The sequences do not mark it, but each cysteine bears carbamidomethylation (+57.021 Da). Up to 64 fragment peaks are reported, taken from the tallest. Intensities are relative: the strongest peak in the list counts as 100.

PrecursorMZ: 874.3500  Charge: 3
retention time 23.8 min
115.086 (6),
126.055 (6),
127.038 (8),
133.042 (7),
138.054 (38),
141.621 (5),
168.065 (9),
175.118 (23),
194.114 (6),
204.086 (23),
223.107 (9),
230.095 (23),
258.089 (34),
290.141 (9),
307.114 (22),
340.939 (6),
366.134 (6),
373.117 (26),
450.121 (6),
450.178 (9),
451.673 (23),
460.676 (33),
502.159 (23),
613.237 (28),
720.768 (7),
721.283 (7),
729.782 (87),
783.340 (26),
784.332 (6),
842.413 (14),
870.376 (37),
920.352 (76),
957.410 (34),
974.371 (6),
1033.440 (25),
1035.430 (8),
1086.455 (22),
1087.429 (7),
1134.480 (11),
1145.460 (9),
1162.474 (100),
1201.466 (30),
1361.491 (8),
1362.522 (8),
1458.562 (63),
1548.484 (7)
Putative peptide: QRGESCSDLEPCDESSGLYCDR as its M+1 isotope
Conf.: 0.90
Could also be: none
PTMs: only the fixed ones | Bonds covered: 13 of 21 | Protein's organism: Homo sapiens | Neutral mass: 2620.028 Da (M+1 peak)
Fragment assignments: imm(C(cam)) (133.042), y1 (175.118), int. PC-CO (230.095), int. PC (258.089), y2 (290.141), int. PCD (373.117), y3 (450.178), b8-H2O(2+) (451.673), b8(2+) (460.676), int. EPCD (502.159), y4 (613.237), y12-H2O(2+) (720.768), y12-NH3(2+) (721.283), y12(2+) (729.782), y6 (783.340), y7 (870.376), b8 (920.352), y8 (957.410), b9 (1033.440), y9 (1086.455), a10 (1134.480), b10-NH3 (1145.460), b10 (1162.474), y10 (1201.466), y11 (1361.491), y12 (1458.562)

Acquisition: The specimen is from Homo sapiens. Conditions of this sample: material: urine; clinical group: healthy; extract: protein fraction (ultrafiltration retentate, digested); fraction: fraction 6; method: LC-MS/MS, Q Exactive. MS/MS fragmentation: HCD.